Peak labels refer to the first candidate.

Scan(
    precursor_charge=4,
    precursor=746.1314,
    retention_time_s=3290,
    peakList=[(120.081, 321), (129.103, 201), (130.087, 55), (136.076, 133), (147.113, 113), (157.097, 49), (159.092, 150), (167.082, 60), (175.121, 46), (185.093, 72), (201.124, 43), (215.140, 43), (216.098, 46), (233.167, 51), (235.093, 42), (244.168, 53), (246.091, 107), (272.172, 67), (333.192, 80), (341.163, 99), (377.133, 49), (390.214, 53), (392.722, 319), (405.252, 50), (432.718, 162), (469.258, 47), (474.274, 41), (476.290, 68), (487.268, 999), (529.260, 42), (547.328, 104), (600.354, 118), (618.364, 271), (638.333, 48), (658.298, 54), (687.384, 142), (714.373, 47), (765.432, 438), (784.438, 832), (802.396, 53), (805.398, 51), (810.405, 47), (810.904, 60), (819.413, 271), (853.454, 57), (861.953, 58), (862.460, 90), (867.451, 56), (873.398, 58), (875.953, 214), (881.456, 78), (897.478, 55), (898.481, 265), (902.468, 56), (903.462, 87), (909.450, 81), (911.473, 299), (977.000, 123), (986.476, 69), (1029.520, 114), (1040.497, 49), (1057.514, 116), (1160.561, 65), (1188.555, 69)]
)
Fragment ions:
147.113: y1+ +K
333.192: y2+ +W
390.214: y3+ +G
487.268: y4+ +P
600.354: y5+ +L
687.384: y6+ +S
784.438: y7+ +P
392.722: y7++
898.481: y8+ +N
1029.520: y9+ +M
1160.561: y10+ +M
405.252: b3+ +KYL
476.290: b4+ +A
547.328: b5+ +A
618.364: b6+ +A
765.432: b7+ +F
819.413: b15++
875.953: b16++ +L
911.473: b17++ +A
977.000: b18++ +M
129.103: y1-H2O+
130.087: y1-NH3+
469.258: y4-H2O+
881.456: y8-NH3+
810.405: b15-H2O++
810.904: b15-NH3++
902.468: b17-H2O++
157.097: internal PS-CO
167.082: internal PS-H2O
185.093: internal PS
201.124: internal SL
216.098: internal TN
246.091: internal MN
341.163: internal PGW
377.133: internal MMN
638.333: internal PSLPGW
658.298: internal PSAC(cam)GK(cam)
120.081: immonium F
136.076: immonium Y
159.092: immonium W
ID: KYLAAAFPSAC(cam)GK(cam)TNLAMMNPSLPGWK (likely)
Precursor neutral mass: 2980.496 Da

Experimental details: The material is from Homo sapiens. Protease: trypsin. MS/MS on Q Exactive, fragmentation by HCD.